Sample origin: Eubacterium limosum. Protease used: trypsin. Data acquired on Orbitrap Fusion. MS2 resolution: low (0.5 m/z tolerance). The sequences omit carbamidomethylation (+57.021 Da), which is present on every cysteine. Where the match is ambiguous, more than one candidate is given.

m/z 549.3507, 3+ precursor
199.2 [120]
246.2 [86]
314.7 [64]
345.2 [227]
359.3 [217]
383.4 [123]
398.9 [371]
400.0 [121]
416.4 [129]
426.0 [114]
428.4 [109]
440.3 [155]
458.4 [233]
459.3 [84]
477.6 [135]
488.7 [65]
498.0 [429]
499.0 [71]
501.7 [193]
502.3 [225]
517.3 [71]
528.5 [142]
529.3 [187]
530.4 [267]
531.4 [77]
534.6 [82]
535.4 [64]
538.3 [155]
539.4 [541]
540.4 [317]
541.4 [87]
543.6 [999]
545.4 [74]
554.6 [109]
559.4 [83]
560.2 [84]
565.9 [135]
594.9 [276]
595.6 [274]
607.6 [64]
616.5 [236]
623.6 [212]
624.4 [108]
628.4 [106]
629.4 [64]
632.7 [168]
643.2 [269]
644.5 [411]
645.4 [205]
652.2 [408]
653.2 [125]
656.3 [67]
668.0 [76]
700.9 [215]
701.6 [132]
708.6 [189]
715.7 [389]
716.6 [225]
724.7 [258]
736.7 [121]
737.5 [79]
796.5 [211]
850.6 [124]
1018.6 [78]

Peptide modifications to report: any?
No, none.

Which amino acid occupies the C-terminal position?
Arginine, symbol R.

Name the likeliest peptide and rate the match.
VVLAGVIPTPAVAVIAR (prob. 0.99)

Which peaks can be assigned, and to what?
246.2 (y2+); 359.3 (y3+); 458.4 (y4+); 529.3 (y5+); 628.4 (y6+); 314.7 (y6++); 796.5 (y8+); 398.9 (y8++); 498.0 (y10++); 554.6 (y11++); 632.7 (y13++); 668.0 (y14++); 724.7 (y15++); 199.2 (b2+); 383.4 (b4+); 539.4 (b6+); 850.6 (b9+); 426.0 (b9++); 1018.6 (b11+); 559.4 (b12++); 644.5 (b14++); 700.9 (b15++); 736.7 (b16++); 545.4 (y11-H2O++); 715.7 (y15-H2O++); 440.3 (b5+ or y4-H2O+); 594.9 (b13++ or y12-H2O++); 543.6 (precursor-H2O+++); 459.3 (y4+ isotope)